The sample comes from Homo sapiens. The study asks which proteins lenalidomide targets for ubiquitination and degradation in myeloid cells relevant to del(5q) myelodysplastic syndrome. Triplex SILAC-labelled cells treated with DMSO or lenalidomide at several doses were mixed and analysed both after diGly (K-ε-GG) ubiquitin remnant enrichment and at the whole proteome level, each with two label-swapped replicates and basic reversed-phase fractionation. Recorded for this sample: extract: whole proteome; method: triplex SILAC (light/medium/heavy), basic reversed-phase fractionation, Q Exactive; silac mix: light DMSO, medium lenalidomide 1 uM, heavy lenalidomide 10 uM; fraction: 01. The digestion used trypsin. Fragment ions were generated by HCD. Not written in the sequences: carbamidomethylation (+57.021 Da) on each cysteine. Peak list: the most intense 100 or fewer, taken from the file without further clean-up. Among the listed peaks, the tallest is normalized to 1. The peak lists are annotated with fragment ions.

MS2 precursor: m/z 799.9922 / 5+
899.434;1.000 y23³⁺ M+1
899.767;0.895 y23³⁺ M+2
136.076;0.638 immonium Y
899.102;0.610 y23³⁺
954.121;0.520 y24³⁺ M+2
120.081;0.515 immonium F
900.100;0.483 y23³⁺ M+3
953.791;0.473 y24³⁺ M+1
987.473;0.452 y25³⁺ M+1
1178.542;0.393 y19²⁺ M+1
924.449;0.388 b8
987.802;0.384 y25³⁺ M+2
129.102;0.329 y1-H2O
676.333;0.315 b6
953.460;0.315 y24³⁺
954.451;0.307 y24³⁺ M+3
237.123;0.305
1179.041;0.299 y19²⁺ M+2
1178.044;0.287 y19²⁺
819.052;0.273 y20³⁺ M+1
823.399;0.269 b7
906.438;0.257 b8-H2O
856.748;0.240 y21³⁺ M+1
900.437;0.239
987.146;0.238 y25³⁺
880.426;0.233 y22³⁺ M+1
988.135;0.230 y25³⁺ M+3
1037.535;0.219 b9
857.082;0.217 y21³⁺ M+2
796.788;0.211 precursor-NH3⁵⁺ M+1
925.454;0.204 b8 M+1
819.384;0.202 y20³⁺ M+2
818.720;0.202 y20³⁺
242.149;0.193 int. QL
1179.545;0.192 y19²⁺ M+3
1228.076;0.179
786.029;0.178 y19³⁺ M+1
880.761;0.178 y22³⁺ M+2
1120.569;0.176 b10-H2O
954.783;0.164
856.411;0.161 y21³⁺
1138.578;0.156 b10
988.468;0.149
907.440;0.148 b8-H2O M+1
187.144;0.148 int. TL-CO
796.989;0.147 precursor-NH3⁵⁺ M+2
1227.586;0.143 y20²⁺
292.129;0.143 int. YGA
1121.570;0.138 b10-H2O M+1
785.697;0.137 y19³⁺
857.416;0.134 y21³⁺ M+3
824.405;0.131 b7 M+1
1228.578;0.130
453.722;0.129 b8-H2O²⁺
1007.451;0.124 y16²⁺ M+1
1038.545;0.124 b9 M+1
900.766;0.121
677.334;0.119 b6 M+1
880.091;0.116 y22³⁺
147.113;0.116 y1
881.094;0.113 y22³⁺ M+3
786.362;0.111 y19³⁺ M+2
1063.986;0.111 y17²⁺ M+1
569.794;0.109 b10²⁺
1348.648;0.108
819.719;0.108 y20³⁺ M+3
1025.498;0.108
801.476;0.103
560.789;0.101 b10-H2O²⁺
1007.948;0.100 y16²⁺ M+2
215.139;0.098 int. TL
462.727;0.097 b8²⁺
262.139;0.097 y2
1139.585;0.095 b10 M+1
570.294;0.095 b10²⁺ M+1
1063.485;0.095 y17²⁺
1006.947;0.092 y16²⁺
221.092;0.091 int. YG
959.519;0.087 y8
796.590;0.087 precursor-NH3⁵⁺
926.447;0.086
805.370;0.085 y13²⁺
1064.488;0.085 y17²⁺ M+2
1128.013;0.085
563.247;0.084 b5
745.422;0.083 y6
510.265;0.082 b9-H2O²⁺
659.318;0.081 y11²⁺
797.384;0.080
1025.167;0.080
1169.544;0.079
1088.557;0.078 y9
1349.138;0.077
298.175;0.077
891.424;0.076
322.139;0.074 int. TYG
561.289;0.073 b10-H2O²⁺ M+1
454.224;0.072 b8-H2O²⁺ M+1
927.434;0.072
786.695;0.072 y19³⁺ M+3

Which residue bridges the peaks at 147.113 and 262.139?
The observed gap, 115.026, agrees with the residue mass of aspartate (D), 115.027.

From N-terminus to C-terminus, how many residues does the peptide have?
34 residues.

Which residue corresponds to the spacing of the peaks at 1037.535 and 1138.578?
The two peaks differ by 101.043; this matches threonine (T), residue mass 101.048.

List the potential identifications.
KMSSELFTLTYGALVTQLCKDYENDEDVNKQLDK
Confidence: almost certain